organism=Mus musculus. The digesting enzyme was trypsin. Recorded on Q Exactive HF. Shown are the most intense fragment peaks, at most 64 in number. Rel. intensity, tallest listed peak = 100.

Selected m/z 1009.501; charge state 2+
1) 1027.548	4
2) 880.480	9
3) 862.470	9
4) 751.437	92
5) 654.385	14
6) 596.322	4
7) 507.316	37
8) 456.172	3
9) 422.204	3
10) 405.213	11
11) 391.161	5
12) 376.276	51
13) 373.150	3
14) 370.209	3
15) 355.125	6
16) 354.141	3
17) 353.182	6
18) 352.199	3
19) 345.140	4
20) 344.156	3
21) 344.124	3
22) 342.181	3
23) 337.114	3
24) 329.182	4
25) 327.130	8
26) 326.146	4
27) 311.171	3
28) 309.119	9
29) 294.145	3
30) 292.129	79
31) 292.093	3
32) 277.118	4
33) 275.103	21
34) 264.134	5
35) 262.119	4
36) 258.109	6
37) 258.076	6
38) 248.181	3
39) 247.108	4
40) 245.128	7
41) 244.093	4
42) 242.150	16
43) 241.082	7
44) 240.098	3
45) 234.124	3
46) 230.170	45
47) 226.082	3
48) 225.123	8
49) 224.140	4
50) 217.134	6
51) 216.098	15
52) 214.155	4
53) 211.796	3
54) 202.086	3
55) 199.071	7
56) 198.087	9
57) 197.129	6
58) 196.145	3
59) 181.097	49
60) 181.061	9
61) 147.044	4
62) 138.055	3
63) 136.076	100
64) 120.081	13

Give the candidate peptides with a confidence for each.
YQLQSQENFEPFMK[TMT6plex]
Probability correct: 99%

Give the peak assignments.
120.08	imm. F
136.08	imm. Y
198.09	internal QS-H2O
214.16	internal QL-CO
216.10	internal QS
217.13	internal PF-CO
226.08	internal EN-H2O
230.17	cleaved tag
234.12	internal NF-CO
240.10	internal QE-H2O
242.15	internal QL
244.09	internal EN
245.13	internal PF
258.11	internal QE
262.12	internal NF
264.13	a2
275.10	b2-NH3
277.12	internal FE
292.13	b2
311.17	internal LQS-H2O
326.15	internal QSQ-H2O
327.13	internal SQE-H2O
329.18	internal LQS
344.16	internal QSQ
345.14	internal SQE
370.21	internal QLQ
373.15	internal ENF-H2O
376.28	y1
391.16	internal ENF
405.21	b3
507.32	y2
654.39	y3
751.44	y4
862.47	y5-H2O
880.48	y5
1027.55	y6

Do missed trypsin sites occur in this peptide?
No missed cleavages.

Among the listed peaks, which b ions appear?
b2 and b3.

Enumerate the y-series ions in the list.
y1, y2, y3, y4, y5 and y6.

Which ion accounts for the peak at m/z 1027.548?
m/z: 1027.548 | Ion: y6 | Description: the last 6 residues (FEPFMK), charge 1+